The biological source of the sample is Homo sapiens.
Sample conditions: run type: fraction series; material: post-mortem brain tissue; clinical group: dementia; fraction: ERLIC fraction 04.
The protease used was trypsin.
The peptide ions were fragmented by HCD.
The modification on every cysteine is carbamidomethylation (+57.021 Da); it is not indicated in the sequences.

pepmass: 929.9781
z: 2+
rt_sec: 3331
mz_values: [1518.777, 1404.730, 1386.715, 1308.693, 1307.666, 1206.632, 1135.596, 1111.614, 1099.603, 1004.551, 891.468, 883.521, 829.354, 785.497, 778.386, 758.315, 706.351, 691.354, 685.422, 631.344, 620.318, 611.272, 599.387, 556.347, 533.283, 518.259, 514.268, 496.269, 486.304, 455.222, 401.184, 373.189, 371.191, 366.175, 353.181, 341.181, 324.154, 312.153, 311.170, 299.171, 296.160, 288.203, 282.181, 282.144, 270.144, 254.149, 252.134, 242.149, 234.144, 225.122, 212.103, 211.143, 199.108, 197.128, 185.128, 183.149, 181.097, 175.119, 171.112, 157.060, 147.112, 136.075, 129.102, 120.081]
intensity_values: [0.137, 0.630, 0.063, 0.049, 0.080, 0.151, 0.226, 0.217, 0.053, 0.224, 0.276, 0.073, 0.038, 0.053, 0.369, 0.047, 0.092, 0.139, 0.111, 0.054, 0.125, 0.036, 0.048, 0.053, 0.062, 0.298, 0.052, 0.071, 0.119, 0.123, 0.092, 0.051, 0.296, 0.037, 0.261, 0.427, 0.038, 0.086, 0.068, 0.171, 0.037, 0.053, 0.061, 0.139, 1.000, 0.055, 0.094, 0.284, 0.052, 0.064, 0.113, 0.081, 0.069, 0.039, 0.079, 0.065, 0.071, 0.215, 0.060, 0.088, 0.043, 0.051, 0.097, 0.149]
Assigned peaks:
| m/z | ion |
|---|---|
| 175.119 | y(1) |
| 288.203 | y(2) |
| 533.283 | y(4) |
| 620.318 | y(5) |
| 691.354 | y(6) |
| 778.386 | y(7) |
| 891.468 | y(8) |
| 1004.551 | y(9) |
| 1135.596 | y(10) |
| 1206.632 | y(11) |
| 1307.666 | y(12) |
| 1404.730 | y(13) |
| 1518.777 | y(14) |
| 157.060 | b(1) |
| 270.144 | b(2) |
| 341.181 | b(3) |
| 455.222 | b(4) |
| 1386.715 | y(13)-18 |
| 252.134 | b(2)-18 |
| 324.154 | b(3)-17 |
| 706.351 | b(7)-18 |
| 242.149 | a(2) |
| 171.112 | internal PT-28 |
| 181.097 | internal PT-18 |
| 185.128 | internal IA |
| 199.108 | internal PT |
| 212.103 | internal NP |
| 299.171 | internal IAN |
| 401.184 | internal PTAM |
| 514.268 | internal PTAML |
Possible peptides:
  (+42.01)-NIANPTAMLLSASNMLR 0.99
Modified residues: acetylation on the N-terminus
Molecular formula: C78H135N23O25S2
Calculated monoisotopic mass: 1857.9441 Da
Precursor error: -1.3 ppm
Share of listed intensity explained: 65%
Protein match: Isocitrate dehydrogenase [NAD] subunit beta, mitochondrial (IDH3B, O43837)
Organism: Homo sapiens
Neutral mass: 1857.942 Da
Order not shown by the fragments: N14-M15